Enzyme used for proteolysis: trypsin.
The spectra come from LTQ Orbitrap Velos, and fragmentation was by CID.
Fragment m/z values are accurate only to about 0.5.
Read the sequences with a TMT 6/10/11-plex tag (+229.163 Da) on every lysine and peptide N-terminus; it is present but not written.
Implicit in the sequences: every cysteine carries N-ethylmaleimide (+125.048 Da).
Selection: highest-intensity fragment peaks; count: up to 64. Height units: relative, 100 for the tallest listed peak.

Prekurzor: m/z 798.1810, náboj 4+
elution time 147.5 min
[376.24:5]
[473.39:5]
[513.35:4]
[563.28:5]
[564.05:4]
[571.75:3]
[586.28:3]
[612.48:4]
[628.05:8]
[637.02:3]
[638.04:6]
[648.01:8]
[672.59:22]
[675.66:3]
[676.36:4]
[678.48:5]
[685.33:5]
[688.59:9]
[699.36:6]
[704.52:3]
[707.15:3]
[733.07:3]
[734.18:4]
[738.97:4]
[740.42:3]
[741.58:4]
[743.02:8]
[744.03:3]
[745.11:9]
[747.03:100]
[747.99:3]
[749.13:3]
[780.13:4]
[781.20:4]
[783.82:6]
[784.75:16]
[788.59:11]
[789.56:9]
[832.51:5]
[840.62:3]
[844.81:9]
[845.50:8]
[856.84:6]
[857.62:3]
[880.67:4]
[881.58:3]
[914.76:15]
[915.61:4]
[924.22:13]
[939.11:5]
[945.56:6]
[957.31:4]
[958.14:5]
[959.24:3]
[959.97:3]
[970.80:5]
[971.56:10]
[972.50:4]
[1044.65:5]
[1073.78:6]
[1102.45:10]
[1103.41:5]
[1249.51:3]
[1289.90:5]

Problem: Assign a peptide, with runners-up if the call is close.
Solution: LGCDLDMFLDLDETGKLDVHK
Chance of being right: 0.99

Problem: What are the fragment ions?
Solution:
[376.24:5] y1
[473.39:5] unknown
[513.35:4] y2
[563.28:5] unknown
[564.05:4] unknown
[571.75:3] unknown
[586.28:3] unknown
[612.48:4] y3
[628.05:8] y7^2+ or b3
[637.02:3] unknown
[638.04:6] unknown
[648.01:8] unknown
[672.59:22] unknown
[675.66:3] unknown
[676.36:4] unknown
[678.48:5] unknown
[685.33:5] unknown
[688.59:9] unknown
[699.36:6] unknown
[704.52:3] unknown
[707.15:3] unknown
[733.07:3] unknown
[734.18:4] unknown
[738.97:4] unknown
[740.42:3] unknown
[741.58:4] unknown
[743.02:8] y9^2+ or b4
[744.03:3] unknown
[745.11:9] unknown
[747.03:100] unknown
[747.99:3] unknown
[749.13:3] unknown
[780.13:4] unknown
[781.20:4] unknown
[783.82:6] unknown
[784.75:16] unknown
[788.59:11] unknown
[789.56:9] unknown
[832.51:5] unknown
[840.62:3] unknown
[844.81:9] b12-18^2+ or b12-17^2+
[845.50:8] unknown
[856.84:6] unknown
[857.62:3] unknown
[880.67:4] unknown
[881.58:3] unknown
[914.76:15] y12^2+
[915.61:4] unknown
[924.22:13] unknown
[939.11:5] unknown
[945.56:6] unknown
[957.31:4] unknown
[958.14:5] unknown
[959.24:3] unknown
[959.97:3] unknown
[970.80:5] unknown
[971.56:10] unknown
[972.50:4] unknown
[1044.65:5] y14^2+
[1073.78:6] unknown
[1102.45:10] b7
[1103.41:5] b7 13C
[1249.51:3] b8
[1289.90:5] unknown

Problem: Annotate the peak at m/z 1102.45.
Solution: mz=1102.45; ion=b7; description=the first 7 residues (LGCDLDM), charge 1+